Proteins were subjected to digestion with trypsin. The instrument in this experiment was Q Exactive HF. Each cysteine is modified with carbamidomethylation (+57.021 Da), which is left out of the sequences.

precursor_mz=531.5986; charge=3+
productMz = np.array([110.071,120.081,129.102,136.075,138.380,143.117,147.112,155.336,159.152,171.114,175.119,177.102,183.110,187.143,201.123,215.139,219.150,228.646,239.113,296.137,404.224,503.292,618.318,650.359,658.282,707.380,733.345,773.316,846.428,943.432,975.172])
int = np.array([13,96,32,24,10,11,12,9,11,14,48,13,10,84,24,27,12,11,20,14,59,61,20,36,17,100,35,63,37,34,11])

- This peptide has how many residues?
  Residue count: 15.

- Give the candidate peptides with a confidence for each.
  THGFSGADLGFVTQR, probability 0.99

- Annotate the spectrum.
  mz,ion
707.38,y6
120.08,immonium F
773.32,b8
503.29,y4
404.22,y3
175.12,y1
650.36,y5
943.43,b10
201.12,int. VT
239.11,b2
171.11,int. LG
296.14,b3
110.07,immonium H
143.12,int. LG-CO
183.11,int. VT-H2O

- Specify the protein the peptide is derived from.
  Cell division control protein 48 (ASPBRDRAFT_59151, A0A1L9U660), residues 698 to 712.

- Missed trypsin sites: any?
  None were missed.

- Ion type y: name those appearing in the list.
  y1, y3, y4, y5 and y6.